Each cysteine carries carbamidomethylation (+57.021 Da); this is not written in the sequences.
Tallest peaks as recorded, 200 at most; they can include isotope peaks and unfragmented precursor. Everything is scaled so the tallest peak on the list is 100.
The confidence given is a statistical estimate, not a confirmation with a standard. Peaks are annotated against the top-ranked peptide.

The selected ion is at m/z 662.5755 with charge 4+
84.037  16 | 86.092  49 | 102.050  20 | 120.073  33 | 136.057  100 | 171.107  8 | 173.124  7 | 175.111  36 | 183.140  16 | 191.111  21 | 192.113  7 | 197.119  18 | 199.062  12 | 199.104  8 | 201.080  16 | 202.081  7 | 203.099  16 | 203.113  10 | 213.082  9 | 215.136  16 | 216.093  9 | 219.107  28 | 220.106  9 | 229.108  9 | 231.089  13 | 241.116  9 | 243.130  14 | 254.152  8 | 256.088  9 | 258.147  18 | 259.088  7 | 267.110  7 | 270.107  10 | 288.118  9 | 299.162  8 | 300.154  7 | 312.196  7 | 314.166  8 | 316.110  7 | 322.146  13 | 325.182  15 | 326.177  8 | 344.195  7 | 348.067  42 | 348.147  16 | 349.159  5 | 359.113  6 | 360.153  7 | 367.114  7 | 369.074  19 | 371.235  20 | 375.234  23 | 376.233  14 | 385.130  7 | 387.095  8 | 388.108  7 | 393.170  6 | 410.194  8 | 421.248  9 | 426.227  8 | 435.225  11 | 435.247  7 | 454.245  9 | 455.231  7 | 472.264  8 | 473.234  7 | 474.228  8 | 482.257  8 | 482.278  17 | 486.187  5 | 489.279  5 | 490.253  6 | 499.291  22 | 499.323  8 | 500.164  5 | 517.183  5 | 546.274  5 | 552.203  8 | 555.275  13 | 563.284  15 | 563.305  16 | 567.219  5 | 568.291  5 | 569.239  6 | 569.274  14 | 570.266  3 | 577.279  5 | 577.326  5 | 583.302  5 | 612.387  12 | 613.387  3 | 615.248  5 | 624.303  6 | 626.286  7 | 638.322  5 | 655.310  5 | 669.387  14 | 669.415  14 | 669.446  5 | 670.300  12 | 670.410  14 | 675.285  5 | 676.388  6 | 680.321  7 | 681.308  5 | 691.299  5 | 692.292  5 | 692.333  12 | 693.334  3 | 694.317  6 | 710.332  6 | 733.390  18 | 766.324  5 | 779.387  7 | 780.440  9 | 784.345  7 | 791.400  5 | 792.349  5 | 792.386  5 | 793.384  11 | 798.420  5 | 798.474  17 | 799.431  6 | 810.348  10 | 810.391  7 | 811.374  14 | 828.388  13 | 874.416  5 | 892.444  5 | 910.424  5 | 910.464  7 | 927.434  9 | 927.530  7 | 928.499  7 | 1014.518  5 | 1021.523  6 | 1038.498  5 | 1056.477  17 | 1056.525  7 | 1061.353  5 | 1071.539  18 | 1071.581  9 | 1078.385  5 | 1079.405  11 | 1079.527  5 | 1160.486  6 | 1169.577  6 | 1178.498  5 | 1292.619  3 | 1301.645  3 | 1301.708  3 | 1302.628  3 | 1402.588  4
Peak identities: 563.305 (y4); 676.388 (y5); 733.390 (y6); 910.464 (y16²⁺); 199.104 (b2); 312.196 (b3); 426.227 (b4); 555.275 (b5); 670.300 (b6); 828.388 (b8); 927.434 (b9); 1056.477 (b10); 1169.577 (b11); 371.235 (y3-CH4SO); 546.274 (y4-NH3); 1014.518 (y9-CH4SO); 1071.539 (y10-CH4SO); 1038.498 (y19-NH3²⁺); 810.348 (b8-H2O); 910.424 (b9-NH3)
Proposed peptides:
  TPINEDGTVEIITEGSEEGLQIM(ox)R - probable
Mods: oxidation on M23; Elemental formula: C110H183N29O44S; Calculated mass: 2646.2694 Da; Precursor error: +1.3 ppm; Intensity explained: 13%; Bonds covered: 12 of 23; Protein: Threonine--tRNA ligase 1 (thrS, P18255); Protein's organism: Bacillus subtilis; Order taken from the database: T1-P2, G7-T8, I12-E18, Q21-R24

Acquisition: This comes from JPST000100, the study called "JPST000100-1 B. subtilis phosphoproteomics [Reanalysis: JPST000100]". The biological material was derived from Bacillus subtilis. Recorded for this sample: extract: phosphopeptide enrichment. Proteolysis: trypsin. Acquired on TripleTOF 5600.